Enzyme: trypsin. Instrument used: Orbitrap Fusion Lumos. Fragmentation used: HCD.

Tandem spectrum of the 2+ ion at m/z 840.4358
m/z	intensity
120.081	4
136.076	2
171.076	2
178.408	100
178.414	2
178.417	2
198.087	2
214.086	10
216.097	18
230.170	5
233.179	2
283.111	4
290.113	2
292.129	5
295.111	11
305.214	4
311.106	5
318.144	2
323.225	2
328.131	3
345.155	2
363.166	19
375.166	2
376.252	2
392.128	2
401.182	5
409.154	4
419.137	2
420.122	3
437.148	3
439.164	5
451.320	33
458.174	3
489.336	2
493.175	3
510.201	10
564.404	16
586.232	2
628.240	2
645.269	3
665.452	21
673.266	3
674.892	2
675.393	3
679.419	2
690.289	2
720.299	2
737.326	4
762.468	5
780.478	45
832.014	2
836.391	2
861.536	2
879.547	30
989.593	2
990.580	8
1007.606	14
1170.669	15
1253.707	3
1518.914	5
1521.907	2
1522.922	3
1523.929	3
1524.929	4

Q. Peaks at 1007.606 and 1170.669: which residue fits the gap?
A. Delta = 163.063; match: tyrosine (Y) (residue mass 163.063).

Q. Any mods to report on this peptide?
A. Yes, the peptide is modified: oxidation on M4 and a TMTpro tag on K11.

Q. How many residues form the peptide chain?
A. The peptide is 11 residues long.

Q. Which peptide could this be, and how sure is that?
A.
* TNFM[+15.9949]YQVDTLK[+304.2071] | confident, 99%

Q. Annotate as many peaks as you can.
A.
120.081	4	imm F
136.076	2	imm Y
171.076	2	?
178.408	100	?
178.414	2	?
178.417	2	?
198.087	2	b2-H2O
214.086	10	?
216.097	18	b2
230.170	5	?
233.179	2	?
283.111	4	int(M[+15.9949]Y-CO)
290.113	2	?
292.129	5	int(YQ)
295.111	11	int(FM[+15.9949])
305.214	4	whole tag
311.106	5	int(M[+15.9949]Y)
318.144	2	?
323.225	2	?
328.131	3	?
345.155	2	b3-H2O
363.166	19	b3
375.166	2	?
376.252	2	?
392.128	2	?
401.182	5	?
409.154	4	int(NFM[+15.9949])
419.137	2	?
420.122	3	?
437.148	3	?
439.164	5	int(M[+15.9949]YQ)
451.320	33	y1
458.174	3	int(FM[+15.9949]Y)
489.336	2	?
493.175	3	b4-NH3
510.201	10	b4
564.404	16	y2
586.232	2	int(FM[+15.9949]YQ)
628.240	2	?
645.269	3	a5
665.452	21	y3
673.266	3	b5
674.892	2	?
675.393	3	?
679.419	2	?
690.289	2	?
720.299	2	?
737.326	4	b6-CH4SO
762.468	5	y4-H2O
780.478	45	y4
832.014	2	?
836.391	2	b7-CH4SO
861.536	2	y5-H2O
879.547	30	y5
989.593	2	y6-H2O
990.580	8	y6-NH3
1007.606	14	y6
1170.669	15	y7
1253.707	3	y8-CH4SO
1518.914	5	?
1521.907	2	?
1522.922	3	?
1523.929	3	?
1524.929	4	?

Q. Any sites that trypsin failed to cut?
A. The peptide contains none.

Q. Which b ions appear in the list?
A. b2, b3, b4 and b5.